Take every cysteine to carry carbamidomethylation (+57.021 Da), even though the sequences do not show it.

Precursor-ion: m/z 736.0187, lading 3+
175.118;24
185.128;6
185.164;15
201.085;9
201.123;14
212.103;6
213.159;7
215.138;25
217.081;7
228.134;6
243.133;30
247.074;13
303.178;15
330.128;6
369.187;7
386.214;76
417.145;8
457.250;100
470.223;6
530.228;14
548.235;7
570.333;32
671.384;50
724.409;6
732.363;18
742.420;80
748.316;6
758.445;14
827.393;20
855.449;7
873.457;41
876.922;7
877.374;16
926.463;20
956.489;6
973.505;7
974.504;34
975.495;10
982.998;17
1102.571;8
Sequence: MDTSLAEEVQQTMATLAPNR 0.99
Mods: none
Calculated monoisotopic mass: 2205.0406 Da
Precursor error: -2.9 ppm
Matched intensity: 75%
Bonds covered: 12 of 19
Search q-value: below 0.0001
Protein: Isochorismate synthase EntC (entC, P0AEJ3)
Protein positions: 1-20
Taxon: Escherichia coli
Observed mass: 2205.034 Da
Residues whose order the peaks leave open: M1-D2, T3-L5, A6-E7, E8-Q10, P18-N19
Identified fragments: 175.118 y1, 185.128 internal LA, 201.085 internal AE, 201.123 internal SL, 212.103 internal PN, 215.138 internal TL, 217.081 internal DT, 228.134 internal VQ, 247.074 b2, 330.128 internal AEE, 369.187 y3-NH3, 386.214 y3, 417.145 b4-H2O, 457.250 y4, 530.228 b5-H2O, 548.235 b5, 570.333 y5, 671.384 y6, 724.409 y7-H2O, 742.420 y7, 748.316 b7, 855.449 y8-H2O, 873.457 y8, 956.489 y9-H2O, 974.504 y9, 1102.571 y10

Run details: In terms of species, the sample is from Escherichia coli. Recorded for this sample: strain: K-12; material: cell pellet; medium: M9 minimal medium with glucose. Protease for the digest: trypsin. These are HCD spectra acquired on Q Exactive Plus.